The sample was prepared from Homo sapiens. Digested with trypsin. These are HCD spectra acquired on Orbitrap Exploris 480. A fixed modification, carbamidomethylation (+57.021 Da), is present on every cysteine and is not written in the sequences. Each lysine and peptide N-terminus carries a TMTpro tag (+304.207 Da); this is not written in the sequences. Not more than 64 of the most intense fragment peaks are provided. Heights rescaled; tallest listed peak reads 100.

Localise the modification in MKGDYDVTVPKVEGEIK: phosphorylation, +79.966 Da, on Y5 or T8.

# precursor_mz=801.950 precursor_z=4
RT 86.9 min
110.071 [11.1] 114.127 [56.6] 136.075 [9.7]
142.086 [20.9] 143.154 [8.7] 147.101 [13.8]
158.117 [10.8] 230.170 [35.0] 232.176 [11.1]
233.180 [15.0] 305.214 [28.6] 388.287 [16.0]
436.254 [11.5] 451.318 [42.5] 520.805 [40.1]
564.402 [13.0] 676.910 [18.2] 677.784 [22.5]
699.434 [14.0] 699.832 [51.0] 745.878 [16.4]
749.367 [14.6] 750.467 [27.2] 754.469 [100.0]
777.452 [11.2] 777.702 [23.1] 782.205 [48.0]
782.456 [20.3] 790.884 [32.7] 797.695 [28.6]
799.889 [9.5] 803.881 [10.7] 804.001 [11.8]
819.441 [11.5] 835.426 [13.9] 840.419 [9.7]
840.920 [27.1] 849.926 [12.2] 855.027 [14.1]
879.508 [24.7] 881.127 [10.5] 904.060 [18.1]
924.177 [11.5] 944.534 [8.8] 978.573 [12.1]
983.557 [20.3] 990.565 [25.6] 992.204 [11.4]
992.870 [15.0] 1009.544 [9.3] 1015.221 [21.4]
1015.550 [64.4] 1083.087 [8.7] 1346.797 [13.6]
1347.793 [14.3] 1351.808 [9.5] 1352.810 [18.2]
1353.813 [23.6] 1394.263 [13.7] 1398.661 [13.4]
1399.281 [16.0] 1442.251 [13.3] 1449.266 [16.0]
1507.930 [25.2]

The ion evidence from b6++ at 699.832, b7++ at 749.367 and y11++ at 904.060 matches a modified Y5 and not a modification on T8. The site is Y5, and the peptide is written MKGDY(+79.97)DVTVPKVEGEIK.

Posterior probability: 99%
Assigned peaks:
451.32 → y1+
564.40 → y2+
750.47 → y4+
879.51 → y5+
978.57 → y6+
1507.93 → y8+
754.47 → y8++
804.00 → y9++
904.06 → y11++
1083.09 → y13++
436.25 → b1+
520.81 → b4++
1398.66 → b6+
699.83 → b6++
749.37 → b7++
799.89 → b8++
881.13 → b15+++
790.88 → b8-H2O++
840.42 → b9-H2O++
777.45 → precursor-H3PO4++++
797.70 → precursor-NH3++++
944.53 → int. PKVEGE
136.08 → imm. Y
305.21 → tag ion
777.70 → precursor-H3PO4++++ iso1